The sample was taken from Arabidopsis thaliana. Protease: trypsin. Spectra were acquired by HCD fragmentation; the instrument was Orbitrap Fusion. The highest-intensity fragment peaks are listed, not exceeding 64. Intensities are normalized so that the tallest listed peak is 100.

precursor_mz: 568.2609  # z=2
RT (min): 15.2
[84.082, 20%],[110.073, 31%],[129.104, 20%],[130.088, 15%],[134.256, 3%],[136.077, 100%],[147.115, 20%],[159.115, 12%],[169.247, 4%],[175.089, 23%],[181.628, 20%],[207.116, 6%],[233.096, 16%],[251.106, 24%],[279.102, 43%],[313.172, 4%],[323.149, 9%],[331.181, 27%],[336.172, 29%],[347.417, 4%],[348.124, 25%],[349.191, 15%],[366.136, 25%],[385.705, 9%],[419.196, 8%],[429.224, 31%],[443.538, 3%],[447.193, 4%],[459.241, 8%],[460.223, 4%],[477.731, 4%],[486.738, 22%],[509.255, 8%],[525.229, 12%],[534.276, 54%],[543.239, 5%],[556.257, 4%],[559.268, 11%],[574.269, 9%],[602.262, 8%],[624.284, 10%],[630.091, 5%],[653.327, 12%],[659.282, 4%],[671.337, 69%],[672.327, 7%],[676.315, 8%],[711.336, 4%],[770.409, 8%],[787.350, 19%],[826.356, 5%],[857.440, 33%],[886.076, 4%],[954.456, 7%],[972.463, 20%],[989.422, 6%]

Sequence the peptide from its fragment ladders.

With a charge of 2+, the precursor at m/z 568.2609 amounts to 1134.507 Da as a neutral molecule.

y ladder, starting at 19.018 for water plus a proton, read from the C-terminus:
y1 147.115: +128.097 = K
y(n) 349.191: +202.076 = perhaps A + M, or C + V, or D + S, or T + T (order unknown)
y(n) 534.276: +185.085 = perhaps A + N, or G + Q (order unknown)
y(n) 671.337: +137.061 = H
y(n) 770.409: +99.072 = V
y(n) 857.440: +87.031 = S
y(n) 972.463: +115.023 = D
Gap between the last y ion and the whole peptide (MH+): 163.05 = Y

b series, reading in from the N-terminus, initial value a proton (1.007):
b2 279.102: +278.095 = perhaps D + Y, or F + M, or M + M(+15.99) (order unknown)
b3 366.136: +87.034 = S
b5 602.262: +236.126 = perhaps H + V (order unknown)
b6 659.282: +57.020 = G
b7 787.350: +128.068 = Q
b(n) 989.422: +202.072 = perhaps A + M, or C + V, or D + S (order unknown)
Delta (MH+ - H2O - last b): 128.08 = K

These steps get as far as YDSVHGQ[202.072 Da]K, leaving the gaps open.

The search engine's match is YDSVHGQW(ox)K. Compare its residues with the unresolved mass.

The gap of 202.072 is W(ox), calculated 202.074.
The peptide's calculated mass is 1134.509 Da.

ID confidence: 0.90
Ion assignments: immonium K-NH3 at 84.082, immonium H at 110.073, y1-H2O at 129.104, y1-NH3 at 130.088, immonium Y at 136.077, y1 at 147.115, a2 at 251.106, b2 at 279.102, int HGQ at 323.149, y2-H2O at 331.181, y5(2+) at 336.172, b3-H2O at 348.124, y2 at 349.191, b3 at 366.136, y6(2+) at 385.705, y7(2+) at 429.224, b4-H2O at 447.193, y3-H2O at 459.241, y3-NH3 at 460.223, y8-H2O(2+) at 477.731, y8(2+) at 486.738, int HGQW(ox) at 525.229, y4 at 534.276, parent-H2O(2+) at 559.268, a5 at 574.269, b5 at 602.262, b6 at 659.282, y5 at 671.337, y6 at 770.409, b7 at 787.350, y7 at 857.440, y8-H2O at 954.456, y8 at 972.463, b8 at 989.422